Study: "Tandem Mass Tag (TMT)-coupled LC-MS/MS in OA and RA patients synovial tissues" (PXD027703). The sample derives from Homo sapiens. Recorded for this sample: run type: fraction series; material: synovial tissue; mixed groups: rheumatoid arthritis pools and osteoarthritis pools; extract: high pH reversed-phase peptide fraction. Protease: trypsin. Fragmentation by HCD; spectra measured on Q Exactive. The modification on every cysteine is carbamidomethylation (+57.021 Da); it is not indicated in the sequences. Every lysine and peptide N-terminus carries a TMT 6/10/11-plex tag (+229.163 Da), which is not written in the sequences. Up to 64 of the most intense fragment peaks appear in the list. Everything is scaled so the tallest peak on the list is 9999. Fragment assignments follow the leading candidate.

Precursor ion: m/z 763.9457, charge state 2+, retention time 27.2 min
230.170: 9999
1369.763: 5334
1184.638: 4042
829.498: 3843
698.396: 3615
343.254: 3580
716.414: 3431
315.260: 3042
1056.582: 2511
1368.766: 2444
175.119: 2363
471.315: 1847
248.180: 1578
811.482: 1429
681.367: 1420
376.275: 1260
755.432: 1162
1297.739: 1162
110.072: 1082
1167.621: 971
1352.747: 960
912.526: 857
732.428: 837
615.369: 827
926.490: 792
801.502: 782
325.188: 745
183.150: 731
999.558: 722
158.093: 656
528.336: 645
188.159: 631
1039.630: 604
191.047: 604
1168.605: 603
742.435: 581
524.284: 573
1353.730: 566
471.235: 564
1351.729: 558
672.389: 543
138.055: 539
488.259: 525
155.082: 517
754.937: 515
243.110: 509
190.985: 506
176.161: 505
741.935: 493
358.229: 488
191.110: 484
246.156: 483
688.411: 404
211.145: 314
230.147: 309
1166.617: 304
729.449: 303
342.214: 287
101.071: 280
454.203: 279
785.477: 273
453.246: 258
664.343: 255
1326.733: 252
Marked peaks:
175.12,y1 +R
246.16,y2 +A
488.26,y4 +NQ
698.40,y6 +PI
811.48,y7 +I
912.53,y8 +T
999.56,y9 +S
1056.58,y10 +G
1184.64,y11 +Q
343.25,b1 +I
471.32,b2 +Q
528.34,b3 +G
615.37,b4 +S
716.41,b5 +T
829.50,b6 +I
1039.63,b8 +PI
158.09,y1-NH3
471.24,y4-NH3
681.37,y6-NH3
1166.62,y11-H2O
1167.62,y11-NH3
315.26,a1
801.50,a6
754.94,precursor-H2O^2
755.43,precursor-NH3^2
183.15,int. IP-CO
211.15,int. IP
243.11,int. NQ
325.19,int. PIN
453.25,int. PINQ
524.28,int. PINQA
101.07,imm(Q)
230.17,intact tag
Top hit: IQGSTIPINQAR
Conf.: 0.99
Mods: only the fixed ones
Theoretical neutral mass: 1525.8779 Da
Cleavages seen: 9 of 11
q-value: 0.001
Order not fixed by the main ion series: P7-I8, N9-Q10